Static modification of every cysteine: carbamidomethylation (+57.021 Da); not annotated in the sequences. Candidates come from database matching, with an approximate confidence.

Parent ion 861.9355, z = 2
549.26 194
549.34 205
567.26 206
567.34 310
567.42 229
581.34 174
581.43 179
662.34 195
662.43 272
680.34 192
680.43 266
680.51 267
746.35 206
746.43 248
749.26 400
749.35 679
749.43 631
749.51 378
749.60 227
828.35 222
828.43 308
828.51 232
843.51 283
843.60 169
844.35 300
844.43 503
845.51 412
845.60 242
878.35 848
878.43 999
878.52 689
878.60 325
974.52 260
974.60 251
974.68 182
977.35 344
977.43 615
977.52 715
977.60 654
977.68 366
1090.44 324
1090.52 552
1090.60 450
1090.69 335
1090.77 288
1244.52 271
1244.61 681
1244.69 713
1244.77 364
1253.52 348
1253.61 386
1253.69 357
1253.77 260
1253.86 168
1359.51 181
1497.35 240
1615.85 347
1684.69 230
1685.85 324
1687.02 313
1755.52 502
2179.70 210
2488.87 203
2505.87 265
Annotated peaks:
| m/z | ion |
|---|---|
| 749.35 | y9 |
| 878.43 | y10 |
| 977.52 | y11 |
| 1090.52 | y12 |
| 1253.61 | y13 |
| 746.43 | b6 |
| 974.52 | b8 |
| 828.43 | b7-NH3 |
Likeliest peptide: INELYLVEGDSAGGSAK (0.85) / other (0.15)
Mods: none
Theoretical neutral mass: 1721.8472 Da
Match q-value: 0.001
Protein: DNA topoisomerase (ATP-hydrolyzing) (parE, A0AAE2JTB6)
Residues: 419-435
Neutral mass: 1721.856 Da

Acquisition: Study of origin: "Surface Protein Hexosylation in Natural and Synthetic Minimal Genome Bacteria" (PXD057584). Species listed for the study: Mycoplasmoides genitalium G37 and Mycoplasma mycoides subsp. capri str. GM12. Conditions of this sample: strain: JCVI-Syn3A; material: membrane-enriched cell fraction; genotype: synthetic minimal genome; medium: SP4 medium with 3 mg/mL maltose; time: stationary phase; extract: trypsin/Lys-C digest, C18 cleanup. Peptides were produced with trypsin as the protease. Which instrument? LTQ Orbitrap Velos Pro. Fragment masses are of low resolution, good to about 0.5 m/z.